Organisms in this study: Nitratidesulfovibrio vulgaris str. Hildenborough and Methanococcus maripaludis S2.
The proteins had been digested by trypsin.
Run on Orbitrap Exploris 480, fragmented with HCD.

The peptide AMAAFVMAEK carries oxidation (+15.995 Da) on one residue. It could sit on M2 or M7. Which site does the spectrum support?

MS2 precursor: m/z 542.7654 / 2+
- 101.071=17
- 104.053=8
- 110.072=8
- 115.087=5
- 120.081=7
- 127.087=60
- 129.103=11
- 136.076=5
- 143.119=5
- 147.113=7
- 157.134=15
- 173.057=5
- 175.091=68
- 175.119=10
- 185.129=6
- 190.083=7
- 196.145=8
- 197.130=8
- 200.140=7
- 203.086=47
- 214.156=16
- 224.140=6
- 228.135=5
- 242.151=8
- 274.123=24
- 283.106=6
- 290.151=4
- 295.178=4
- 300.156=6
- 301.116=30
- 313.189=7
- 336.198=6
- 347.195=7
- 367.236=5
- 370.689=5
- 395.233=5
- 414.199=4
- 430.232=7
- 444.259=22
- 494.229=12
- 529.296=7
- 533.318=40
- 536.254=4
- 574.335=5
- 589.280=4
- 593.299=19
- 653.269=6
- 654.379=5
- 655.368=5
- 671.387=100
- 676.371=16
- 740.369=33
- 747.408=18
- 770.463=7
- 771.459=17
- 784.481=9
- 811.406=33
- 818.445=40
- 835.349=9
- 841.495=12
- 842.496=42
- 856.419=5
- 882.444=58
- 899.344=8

It is M7, and not M2, that fits b(2) at 203.086, y(7) at 811.406 and y(8) at 882.444. Site: M7. Peptide: AMAAFVM(+15.99)AEK.

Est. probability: 99%
Fragment assignments:
imm(M)	104.053
imm(F)	120.081
y(1)-H2O	129.103
y(1)	147.113
a(2)	175.091
b(2)	203.086
b(3)	274.123
internal AAF	290.151
y(3)	347.195
y(6) 2+	370.689
y(4)-CH4SO	430.232
y(4)	494.229
y(5)	593.299
y(6)-CH4SO	676.371
y(6)	740.369
y(7)-CH4SO	747.408
y(7)	811.406
y(8)-CH4SO	818.445
y(8)	882.444
Likely interfering peptide: QLAVQVPTAR, 2+, precursor 541.82. Ions: y(1) 175.119, b(2) 242.151, b(3) 313.189, y(4) 444.259, y(6) 671.387, y(8) 841.495